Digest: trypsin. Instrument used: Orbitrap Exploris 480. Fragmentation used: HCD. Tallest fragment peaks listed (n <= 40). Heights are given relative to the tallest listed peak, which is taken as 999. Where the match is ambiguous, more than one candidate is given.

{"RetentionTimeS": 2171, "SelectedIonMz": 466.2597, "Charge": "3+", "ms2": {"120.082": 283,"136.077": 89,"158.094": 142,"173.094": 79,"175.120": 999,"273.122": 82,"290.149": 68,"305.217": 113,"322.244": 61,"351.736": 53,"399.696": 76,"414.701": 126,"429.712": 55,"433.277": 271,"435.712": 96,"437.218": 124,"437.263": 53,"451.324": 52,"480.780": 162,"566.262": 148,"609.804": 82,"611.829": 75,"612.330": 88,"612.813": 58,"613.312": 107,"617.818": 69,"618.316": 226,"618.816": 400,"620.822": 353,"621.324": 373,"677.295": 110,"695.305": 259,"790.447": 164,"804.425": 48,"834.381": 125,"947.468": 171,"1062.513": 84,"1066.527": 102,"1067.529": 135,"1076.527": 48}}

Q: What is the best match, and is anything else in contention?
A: [TMTpro]-QLREEFDR, near certain

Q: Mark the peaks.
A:
175.120: y1
120.082: imm. F
433.277: b1
695.305: y5
947.468: y7-NH3
480.780: b5++
566.262: y4
158.094: y1-NH3
834.381: y6-NH3
437.218: y3
305.217: whole tag
677.295: y5-H2O
612.330: b7++ 13C
273.122: y2-NH3
611.829: b7++
290.149: y2
351.736: b3++

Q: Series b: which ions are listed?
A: b1, b3, b5 and b7.